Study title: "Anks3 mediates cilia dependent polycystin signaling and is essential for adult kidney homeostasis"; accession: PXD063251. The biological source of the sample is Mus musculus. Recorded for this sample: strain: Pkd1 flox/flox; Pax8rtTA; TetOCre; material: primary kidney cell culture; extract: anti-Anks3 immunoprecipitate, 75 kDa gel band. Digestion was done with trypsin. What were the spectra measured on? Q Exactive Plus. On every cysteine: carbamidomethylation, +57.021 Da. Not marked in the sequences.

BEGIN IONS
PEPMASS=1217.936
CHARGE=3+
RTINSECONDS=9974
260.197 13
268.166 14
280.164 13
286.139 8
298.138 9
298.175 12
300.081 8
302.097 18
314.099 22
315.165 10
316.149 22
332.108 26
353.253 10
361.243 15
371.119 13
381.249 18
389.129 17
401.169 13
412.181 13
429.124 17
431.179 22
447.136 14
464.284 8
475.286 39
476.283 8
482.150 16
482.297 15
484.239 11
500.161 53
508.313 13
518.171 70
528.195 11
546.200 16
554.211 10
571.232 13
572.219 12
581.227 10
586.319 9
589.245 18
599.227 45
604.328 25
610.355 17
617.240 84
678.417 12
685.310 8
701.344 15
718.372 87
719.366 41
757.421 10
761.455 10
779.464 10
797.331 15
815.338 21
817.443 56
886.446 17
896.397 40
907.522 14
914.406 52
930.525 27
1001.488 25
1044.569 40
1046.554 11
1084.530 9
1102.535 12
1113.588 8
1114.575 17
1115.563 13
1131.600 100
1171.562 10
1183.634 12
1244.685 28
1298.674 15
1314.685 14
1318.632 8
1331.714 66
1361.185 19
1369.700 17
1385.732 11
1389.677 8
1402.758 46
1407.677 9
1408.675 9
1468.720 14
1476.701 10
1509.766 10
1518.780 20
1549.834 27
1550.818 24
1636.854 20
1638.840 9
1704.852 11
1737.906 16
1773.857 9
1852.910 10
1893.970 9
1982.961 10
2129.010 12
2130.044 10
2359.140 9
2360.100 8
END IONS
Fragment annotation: y2+ +LK at 260.197 | y3+ +T at 361.243 | y4+ +N at 475.286 | y5+ +E at 604.328 | y6+ +N at 718.372 | y7+ +V at 817.443 | y8+ +L at 930.525 | y9+ +N at 1044.569 | y10+ +S at 1131.600 | y11+ +L at 1244.685 | y12+ +S at 1331.714 | y13+ +A at 1402.758 | y14+ +F at 1549.834 | y15+ +S at 1636.854 | y16+ +T at 1737.906 | y17+ +D at 1852.910 | y19+ +FE at 2129.010 | y26++ at 1369.700 | b3+ +ADD at 302.097 | b4+ +S at 389.129 | b5+ +E at 518.171 | b6+ +V at 617.240 | b9+ +PSL at 914.406 | y5-H2O+ at 586.319 | y6-NH3+ at 701.344 | y10-H2O+ at 1113.588 | y10-NH3+ at 1114.575 | y12-NH3+ at 1314.685 | y13-NH3+ at 1385.732 | y26-NH3++ at 1361.185 | y29-NH3++ at 1509.766 | b4-H2O+ at 371.119 | b5-H2O+ at 500.161 | b6-H2O+ at 599.227 | b9-H2O+ at 896.397 | a6+ at 589.245 | PLG internal at 268.166 | PSL-H2O internal at 280.164 | SEV-H2O internal at 298.138 | PSL internal at 298.175 | DSE-H2O internal at 314.099 | LSN internal at 315.165 | SEV internal at 316.149 | DSE internal at 332.108 | LPLG internal at 381.249 | DSEV internal at 431.179 | DDSE internal at 447.136 | PLGLT internal at 482.297 | PSLPL internal at 508.313
ID: ADDSEVPSLPLGLTGAFEDTSFASLSNLVNENTLK
Confidence in the match: almost certain
Elemental formula: C159H251N39O59
Explained intensity: 68%
Bond coverage: 22 of 34
Source protein: ATP-dependent RNA helicase DDX18 (Ddx18, Q8K363)
Protein positions: 148-182
Residues the ladder does not order: A1-D3, P7-L9, P10-A16, F17-E18, L34-K35